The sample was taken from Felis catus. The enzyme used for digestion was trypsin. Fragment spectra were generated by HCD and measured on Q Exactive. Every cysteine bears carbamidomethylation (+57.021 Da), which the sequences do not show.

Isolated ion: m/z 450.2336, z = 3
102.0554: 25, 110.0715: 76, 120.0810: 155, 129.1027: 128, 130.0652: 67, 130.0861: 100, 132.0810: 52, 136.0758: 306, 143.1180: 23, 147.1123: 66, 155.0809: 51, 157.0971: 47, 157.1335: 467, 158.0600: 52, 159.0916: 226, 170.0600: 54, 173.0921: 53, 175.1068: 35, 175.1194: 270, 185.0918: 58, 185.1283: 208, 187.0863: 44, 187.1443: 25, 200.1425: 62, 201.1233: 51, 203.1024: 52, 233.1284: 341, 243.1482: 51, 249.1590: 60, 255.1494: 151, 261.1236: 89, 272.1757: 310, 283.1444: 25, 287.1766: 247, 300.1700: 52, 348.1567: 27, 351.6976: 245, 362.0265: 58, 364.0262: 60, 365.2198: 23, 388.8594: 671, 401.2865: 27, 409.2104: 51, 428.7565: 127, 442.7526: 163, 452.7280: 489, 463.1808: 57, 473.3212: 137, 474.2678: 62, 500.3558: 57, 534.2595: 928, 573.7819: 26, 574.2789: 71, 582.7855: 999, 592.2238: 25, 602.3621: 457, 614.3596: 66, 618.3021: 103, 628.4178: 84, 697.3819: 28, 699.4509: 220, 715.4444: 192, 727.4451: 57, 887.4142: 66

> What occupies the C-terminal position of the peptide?
Arginine, written R.

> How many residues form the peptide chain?
Residues: 11.

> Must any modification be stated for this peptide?
The answer is no.

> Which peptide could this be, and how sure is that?
1. LAPYSDELRER (very strong)

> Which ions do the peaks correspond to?
immonium E 102.0554, immonium Y 136.0758, a2 157.1335, y1 175.1194, b2 185.1283, int(PY-CO) 233.1284, int(PY) 261.1236, y4^2 287.1766, int(PYS) 348.1567, y5^2 351.6976, y9^3 388.8594, y6^2 409.2104, y7^2 452.7280, int(PYSD) 463.1808, y8^2 534.2595, y9-H2O^2 573.7819, y9^2 582.7855, int(PYSDE) 592.2238, y10^2 618.3021, y7-NH3 887.4142